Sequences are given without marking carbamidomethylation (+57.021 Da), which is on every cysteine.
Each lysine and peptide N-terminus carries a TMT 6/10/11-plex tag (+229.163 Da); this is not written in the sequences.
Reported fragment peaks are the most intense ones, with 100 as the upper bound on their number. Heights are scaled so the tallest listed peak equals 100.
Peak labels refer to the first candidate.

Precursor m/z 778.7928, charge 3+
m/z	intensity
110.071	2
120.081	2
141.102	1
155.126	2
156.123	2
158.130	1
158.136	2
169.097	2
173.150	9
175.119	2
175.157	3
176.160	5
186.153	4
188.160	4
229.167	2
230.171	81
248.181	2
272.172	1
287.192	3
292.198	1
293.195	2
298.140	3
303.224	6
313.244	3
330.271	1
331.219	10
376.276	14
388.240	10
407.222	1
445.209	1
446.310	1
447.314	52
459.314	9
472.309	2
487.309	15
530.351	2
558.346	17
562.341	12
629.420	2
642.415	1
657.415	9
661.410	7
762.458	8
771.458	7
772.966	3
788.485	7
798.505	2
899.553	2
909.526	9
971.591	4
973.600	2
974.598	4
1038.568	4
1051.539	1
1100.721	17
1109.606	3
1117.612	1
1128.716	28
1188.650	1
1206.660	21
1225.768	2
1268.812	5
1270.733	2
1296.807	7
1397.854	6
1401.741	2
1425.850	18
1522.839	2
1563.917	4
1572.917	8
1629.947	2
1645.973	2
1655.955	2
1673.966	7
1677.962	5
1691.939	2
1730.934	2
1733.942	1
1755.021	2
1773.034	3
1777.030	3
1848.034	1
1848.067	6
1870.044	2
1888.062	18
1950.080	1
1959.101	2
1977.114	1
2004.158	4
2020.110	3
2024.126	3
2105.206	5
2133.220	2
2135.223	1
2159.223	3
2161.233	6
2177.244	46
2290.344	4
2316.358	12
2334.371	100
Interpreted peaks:
376.276 → y1
447.314 → y2
562.341 → y3
661.410 → y4
762.458 → y5
909.526 → y6
1038.568 → y7
1109.606 → y8
1206.660 → y9
1563.917 → y10
1677.962 → y11
1777.030 → y12
1848.067 → y13
2004.158 → y15
331.219 → b1
388.240 → b2
487.309 → b3
558.346 → b4
657.415 → b5
771.458 → b6
1128.716 → b7
1225.768 → b8
1296.807 → b9
1425.850 → b10
1572.917 → b11
1673.966 → b12
1773.034 → b13
1888.062 → b14
1959.101 → b15
1188.650 → y9-H2O
1655.955 → b12-H2O
1755.021 → b13-H2O
1870.044 → b14-H2O
303.224 → a1
459.314 → a3
530.351 → a4
629.420 → a5
1100.721 → a7
1268.812 → a9
1397.854 → a10
1645.973 → a12
2334.371 → p
141.102 → internal-PA-CO
169.097 → internal-PA
298.140 → internal-PAE
445.209 → internal-PAEF
472.309 → internal-NK
642.415 → internal-AVNK
120.081 → imm(F)
230.171 → intact tag
Likeliest peptide: TGVAVNKPAEFTVDAK, probability 0.99
Mods: only the fixed ones; Elemental formula: C97[13C]12H179N22[15N]3O30; Theoretical neutral mass: 2333.3563 Da; Precursor mass error: +0.1 ppm; Share of listed intensity explained: 75%; Cleavages seen: 15 of 15; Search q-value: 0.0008; Protein's organism: Homo sapiens; Precursor neutral mass: 2333.357 Da

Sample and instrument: The sample material stems from Homo sapiens. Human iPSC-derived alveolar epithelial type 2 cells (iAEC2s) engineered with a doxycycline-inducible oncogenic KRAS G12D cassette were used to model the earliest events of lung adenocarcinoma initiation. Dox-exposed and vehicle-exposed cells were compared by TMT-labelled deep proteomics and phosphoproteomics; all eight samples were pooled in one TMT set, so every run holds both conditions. Sample details: strain: iPSC line with NKX2-1 GFP and SFTPC tdTomato reporters; material: iPSC-derived alveolar epithelial type 2 cells; genotype: doxycycline-inducible KRAS G12D in AAVS1; extract: whole proteome; tmt mix: doxycycline vs vehicle. Digestion of the proteins employed trypsin. Which instrument? Q Exactive HF-X. The software merged each recognised isotope cluster into one peak at charge 1.